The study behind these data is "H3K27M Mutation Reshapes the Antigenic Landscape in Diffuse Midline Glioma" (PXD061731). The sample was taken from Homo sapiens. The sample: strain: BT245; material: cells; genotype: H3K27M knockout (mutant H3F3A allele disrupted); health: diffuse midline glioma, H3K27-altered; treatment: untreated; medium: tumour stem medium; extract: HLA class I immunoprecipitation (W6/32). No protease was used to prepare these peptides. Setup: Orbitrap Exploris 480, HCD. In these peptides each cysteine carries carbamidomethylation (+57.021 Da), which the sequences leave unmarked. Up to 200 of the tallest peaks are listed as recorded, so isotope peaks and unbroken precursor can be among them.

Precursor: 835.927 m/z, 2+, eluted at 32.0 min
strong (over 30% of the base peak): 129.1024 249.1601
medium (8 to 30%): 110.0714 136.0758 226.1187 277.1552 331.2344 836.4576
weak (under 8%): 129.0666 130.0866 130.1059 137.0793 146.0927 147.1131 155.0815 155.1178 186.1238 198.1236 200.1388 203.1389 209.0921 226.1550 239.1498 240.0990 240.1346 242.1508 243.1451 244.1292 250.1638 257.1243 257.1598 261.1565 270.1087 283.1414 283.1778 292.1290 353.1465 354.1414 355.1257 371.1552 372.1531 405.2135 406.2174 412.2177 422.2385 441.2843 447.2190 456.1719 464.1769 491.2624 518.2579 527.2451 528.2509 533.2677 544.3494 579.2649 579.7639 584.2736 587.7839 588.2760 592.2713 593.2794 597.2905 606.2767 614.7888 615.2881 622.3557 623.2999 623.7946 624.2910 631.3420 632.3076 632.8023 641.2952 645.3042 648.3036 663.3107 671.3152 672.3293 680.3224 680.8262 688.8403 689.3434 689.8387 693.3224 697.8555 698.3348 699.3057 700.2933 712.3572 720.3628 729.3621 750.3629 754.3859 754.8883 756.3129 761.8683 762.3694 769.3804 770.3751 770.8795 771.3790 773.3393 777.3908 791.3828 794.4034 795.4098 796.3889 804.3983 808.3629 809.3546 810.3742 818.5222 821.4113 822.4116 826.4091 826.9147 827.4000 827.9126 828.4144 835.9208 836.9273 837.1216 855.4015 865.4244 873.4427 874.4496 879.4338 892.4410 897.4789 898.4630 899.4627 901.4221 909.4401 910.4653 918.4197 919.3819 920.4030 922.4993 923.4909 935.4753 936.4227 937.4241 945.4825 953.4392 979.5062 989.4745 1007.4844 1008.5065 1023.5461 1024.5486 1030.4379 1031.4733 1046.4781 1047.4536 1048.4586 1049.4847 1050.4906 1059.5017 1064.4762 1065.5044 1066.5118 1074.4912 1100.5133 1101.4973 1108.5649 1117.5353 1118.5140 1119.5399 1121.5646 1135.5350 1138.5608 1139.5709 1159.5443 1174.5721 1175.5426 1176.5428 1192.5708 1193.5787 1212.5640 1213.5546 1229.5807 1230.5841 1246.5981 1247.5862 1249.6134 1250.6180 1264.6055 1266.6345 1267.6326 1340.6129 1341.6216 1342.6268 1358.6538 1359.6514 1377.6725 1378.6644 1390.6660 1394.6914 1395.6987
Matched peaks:
  136.0758 Y immonium
  137.0793 Y immonium 13C
  203.1389 y2
  249.1601 a2
  250.1638 a2 13C
  277.1552 b2
  331.2344 y3
  372.1531 internal-QQD
  405.2135 b3
  406.2174 b3 13C
  441.2843 y4-H2O
  464.1769 internal-GDYQ
  491.2624 internal-YQKA
  533.2677 b4
  622.3557 y5
  648.3036 b5
  688.8403 y12-H2O^2+
  697.8555 y12^2+
  720.3628 y6-NH3
  754.3859 y13^2+
  754.8883 y13^2+ 13C
  761.8683 b13-NH3^2+
  762.3694 b13-NH3^2+ 13C
  770.3751 b13^2+
  770.8795 b13^2+ 13C
  771.3790 b13^2+ 13C2
  794.4034 y7
  835.9208 parent^2+
  922.4993 y8
  1023.5461 y9
  1024.5486 y9 13C
  1031.4733 b9-H2O
  1049.4847 b9
  1050.4906 b9 13C
  1212.5640 b10
  1249.6134 y11-NH3
  1250.6180 y11-NH3 13C
  1266.6345 y11
  1267.6326 y11 13C
  1340.6129 b11
  1341.6216 b11 13C
  1342.6268 b11 13C2
  1377.6725 y12-NH3
  1378.6644 y12-NH3 13C
  1394.6914 y12
  1395.6987 y12 13C
First choice: YIQQDTKGDYQKAL [99%]
Formula: C74H115N19O25
Theoretical neutral mass: 1669.8312 Da
Bonds covered: 12 of 13